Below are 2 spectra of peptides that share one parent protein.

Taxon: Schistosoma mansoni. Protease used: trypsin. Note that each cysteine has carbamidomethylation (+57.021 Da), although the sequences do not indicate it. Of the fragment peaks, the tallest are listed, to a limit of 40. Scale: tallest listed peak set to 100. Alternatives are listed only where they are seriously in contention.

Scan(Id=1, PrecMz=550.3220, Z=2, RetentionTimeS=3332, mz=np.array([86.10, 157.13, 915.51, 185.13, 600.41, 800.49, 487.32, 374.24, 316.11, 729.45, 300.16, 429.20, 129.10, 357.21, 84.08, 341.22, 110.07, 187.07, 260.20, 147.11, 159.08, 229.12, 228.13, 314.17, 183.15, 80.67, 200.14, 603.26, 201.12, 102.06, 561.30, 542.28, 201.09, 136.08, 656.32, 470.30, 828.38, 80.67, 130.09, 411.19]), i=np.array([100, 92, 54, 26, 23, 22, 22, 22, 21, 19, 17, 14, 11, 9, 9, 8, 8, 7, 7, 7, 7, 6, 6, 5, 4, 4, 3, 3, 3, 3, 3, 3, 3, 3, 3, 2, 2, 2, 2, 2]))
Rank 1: ALDAEILNLK
Confidence: 99%
Ion assignments:
imm(K-NH3) 84.08
imm(L/I) 86.10
imm(E) 102.06
y1-H2O 129.10
y1-NH3 130.09
y1 147.11
a2 157.13
int(DA-CO) 159.08
b2 185.13
int(DA) 187.07
int(LN-CO) 200.14
int(AE) 201.09
int(LD-CO) 201.12
int(LN) 228.13
int(LD) 229.12
y2 260.20
b3 300.16
int(AEI) 314.17
int(DAE) 316.11
int(ILN) 341.22
y3-NH3 357.21
y3 374.24
int(LDAE) 429.20
y4-NH3 470.30
y4 487.32
y5 600.41
y6 729.45
y7 800.49
y8 915.51

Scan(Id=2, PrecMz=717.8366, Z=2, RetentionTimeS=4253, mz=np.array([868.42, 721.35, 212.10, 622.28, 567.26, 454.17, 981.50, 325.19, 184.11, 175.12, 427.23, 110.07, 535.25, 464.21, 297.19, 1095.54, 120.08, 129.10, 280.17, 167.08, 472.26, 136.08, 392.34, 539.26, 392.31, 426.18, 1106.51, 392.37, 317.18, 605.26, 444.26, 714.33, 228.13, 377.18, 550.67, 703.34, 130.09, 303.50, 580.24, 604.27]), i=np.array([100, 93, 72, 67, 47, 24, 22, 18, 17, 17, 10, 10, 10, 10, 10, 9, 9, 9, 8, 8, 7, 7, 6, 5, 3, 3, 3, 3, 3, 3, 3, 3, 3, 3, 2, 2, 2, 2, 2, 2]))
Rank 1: (pyro)-QMPNLFVSASSDR
Confidence: 99%
Ion assignments:
imm(F) 120.08
y1 175.12
int(PN-CO) 184.11
int(PN) 212.10
int(NL) 228.13
int(PNL) 325.19
y3 377.18
a4 426.18
b4 454.17
y4 464.21
int(PNLF) 472.26
y5 535.25
y10-H2O^2 539.26
b5 567.26
y6-H2O 604.27
y6-NH3 605.26
y6 622.28
y7-H2O 703.34
b6 714.33
y7 721.35
y8 868.42
y9 981.50
y10 1095.54

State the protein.
Putative guanine nucleotide-binding protein beta 1, 4 (G protein beta1, 4) (G4VTR5).

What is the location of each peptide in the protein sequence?
ALDAEILNLK (38-47), QMPNLFVSASSDR (227-239).

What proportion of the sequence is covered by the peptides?
That is 23 of 376 residues, so 6%.